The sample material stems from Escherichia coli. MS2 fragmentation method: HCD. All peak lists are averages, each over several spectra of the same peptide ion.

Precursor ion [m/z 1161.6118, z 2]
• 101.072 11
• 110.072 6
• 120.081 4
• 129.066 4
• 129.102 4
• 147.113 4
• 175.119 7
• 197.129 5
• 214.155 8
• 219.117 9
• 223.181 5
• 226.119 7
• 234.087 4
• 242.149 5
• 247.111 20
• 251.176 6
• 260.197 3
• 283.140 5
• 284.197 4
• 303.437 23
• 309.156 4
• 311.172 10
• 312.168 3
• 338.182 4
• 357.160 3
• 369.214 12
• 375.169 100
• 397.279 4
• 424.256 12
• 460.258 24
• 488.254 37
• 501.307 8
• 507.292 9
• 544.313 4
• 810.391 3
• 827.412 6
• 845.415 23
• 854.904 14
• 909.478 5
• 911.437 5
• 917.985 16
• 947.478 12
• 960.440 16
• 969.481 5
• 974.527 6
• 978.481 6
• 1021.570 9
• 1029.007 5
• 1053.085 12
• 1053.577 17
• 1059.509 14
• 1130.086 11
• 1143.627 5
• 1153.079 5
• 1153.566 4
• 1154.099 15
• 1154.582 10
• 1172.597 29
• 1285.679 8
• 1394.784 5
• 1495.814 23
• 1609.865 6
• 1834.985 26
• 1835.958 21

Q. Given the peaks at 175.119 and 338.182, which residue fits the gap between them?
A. Gap of 163.063 observed, consistent with residue mass 163.063 for tyrosine (Y).

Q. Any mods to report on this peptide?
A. Reportable modification: yes; oxidation on M1.

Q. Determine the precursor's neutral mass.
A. The expression (m/z − 1.00728) × 2 evaluates to 2321.209 Da.

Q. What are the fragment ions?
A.
mz,ion
101.072,Q immonium
175.119,y1
214.155,internal-QI-CO
219.117,a2
226.119,internal-PQ
242.149,internal-QI
247.111,b2
311.172,b3-CH4SO
338.182,y2
357.160,b3-H2O
375.169,b3
424.256,b4-CH4SO
460.258,a4
488.254,b4
810.391,b7-NH3
827.412,b7
845.415,y7
909.478,y16-NH3++
917.985,y16++
960.440,y8
974.527,y17++
1059.509,y9
1154.582,y10-H2O
1172.597,y10
1285.679,y11
1495.814,y13
1609.865,y14
1834.985,y16
1835.958,y16 M+1

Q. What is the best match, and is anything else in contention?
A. M(ox)VQIPQNPLILVDGSSYLYR
Assignment confidence: high, 99%

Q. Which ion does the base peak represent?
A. Ion: b3. m/z: 375.169. Corresponds to the first 3 residues (MVQ), charge 1+.

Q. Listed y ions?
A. y1, y2, y7, y8, y9, y10, y11, y13, y14, y16 and y17.

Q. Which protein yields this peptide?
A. DNA polymerase I (polA, P00582), residues 1 to 20.